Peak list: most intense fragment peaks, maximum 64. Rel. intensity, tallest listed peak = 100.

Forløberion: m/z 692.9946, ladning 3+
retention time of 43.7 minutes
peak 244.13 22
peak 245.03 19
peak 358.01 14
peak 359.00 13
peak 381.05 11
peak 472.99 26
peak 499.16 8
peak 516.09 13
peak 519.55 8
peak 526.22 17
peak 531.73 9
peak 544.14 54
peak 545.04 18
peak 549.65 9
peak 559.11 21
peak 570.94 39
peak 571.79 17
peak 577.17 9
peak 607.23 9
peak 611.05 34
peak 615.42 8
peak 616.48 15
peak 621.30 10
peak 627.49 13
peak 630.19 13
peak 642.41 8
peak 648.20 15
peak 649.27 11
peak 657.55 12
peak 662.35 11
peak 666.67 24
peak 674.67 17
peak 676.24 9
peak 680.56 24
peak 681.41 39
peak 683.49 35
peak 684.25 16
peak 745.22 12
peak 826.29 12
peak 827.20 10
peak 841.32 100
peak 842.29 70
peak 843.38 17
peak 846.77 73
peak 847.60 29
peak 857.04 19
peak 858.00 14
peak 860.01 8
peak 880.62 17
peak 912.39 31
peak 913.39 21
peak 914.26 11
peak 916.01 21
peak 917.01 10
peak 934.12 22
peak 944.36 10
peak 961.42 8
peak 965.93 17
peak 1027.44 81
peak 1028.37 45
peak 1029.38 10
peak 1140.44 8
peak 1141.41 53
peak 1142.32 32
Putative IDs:
- VQ[+0.9840]AQHDYTATDTDELQLK	0.60
- VQAQ[+0.9840]HDYTATDTDELQLK	0.30
The fragments leave the site open.
Ions assigned (top candidate): {"b(8)(2+)": 472.99, "y(9)(2+)": 531.73, "b(11)(2+)": 616.48, "y(5)": 630.19, "b(6)-H2O": 662.35, "b(12)(2+)": 666.67, "y(6)": 745.22, "b(7)-NH3": 826.29, "b(8)": 944.36, "y(8)": 961.42, "b(17)(2+)": 965.93}

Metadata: Proteins were digested with trypsin. For these spectra the fragmentation method was CID. Fragment masses are of low resolution, good to about 0.5 m/z.